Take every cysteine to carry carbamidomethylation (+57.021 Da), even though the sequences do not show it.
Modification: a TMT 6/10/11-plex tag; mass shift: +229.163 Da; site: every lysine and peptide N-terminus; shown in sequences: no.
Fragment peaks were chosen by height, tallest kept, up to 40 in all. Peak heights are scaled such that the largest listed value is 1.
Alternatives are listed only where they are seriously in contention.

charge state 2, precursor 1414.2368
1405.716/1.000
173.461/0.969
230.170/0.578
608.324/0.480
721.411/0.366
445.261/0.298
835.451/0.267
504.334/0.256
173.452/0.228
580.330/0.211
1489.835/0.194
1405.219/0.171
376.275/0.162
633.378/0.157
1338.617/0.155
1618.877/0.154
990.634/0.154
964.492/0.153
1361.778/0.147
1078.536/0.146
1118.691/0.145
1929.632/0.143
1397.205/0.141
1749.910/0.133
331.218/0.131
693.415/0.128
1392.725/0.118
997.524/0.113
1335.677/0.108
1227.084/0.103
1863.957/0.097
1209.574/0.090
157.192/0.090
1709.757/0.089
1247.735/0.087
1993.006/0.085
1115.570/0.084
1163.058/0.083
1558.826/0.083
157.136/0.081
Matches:
1. TNYINENMEQNEQKEQK - 99%
Formula: C111[13C]12H198N29[15N]3O41S
Calculated mass: 2826.4427 Da
Precursor mass error: +5.8 ppm
Species: Homo sapiens
Neutral mass: 2826.459 Da
Residues whose order the peaks leave open: none
Explained peaks: 230.170 (whole tag) | 331.218 (b1) | 376.275 (y1) | 445.261 (b2) | 504.334 (y2) | 580.330 (a3) | 608.324 (b3) | 633.378 (y3) | 693.415 (a4) | 721.411 (b4) | 835.451 (b5) | 964.492 (b6) | 990.634 (y4) | 1078.536 (b7) | 1118.691 (y5) | 1209.574 (b8) | 1247.735 (y6) | 1338.617 (b9) | 1361.778 (y7) | 1405.219 (precursor-H2O^2) | 1405.716 (precursor-NH3^2) | 1489.835 (y8) | 1618.877 (y9) | 1709.757 (b12) | 1749.910 (y10) | 1863.957 (y11) | 1993.006 (y12)

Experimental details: The sample material stems from Homo sapiens. Conditions of this sample: material: sperm from semen; clinical group: normal. Digest: trypsin. Setup: Orbitrap Fusion, HCD.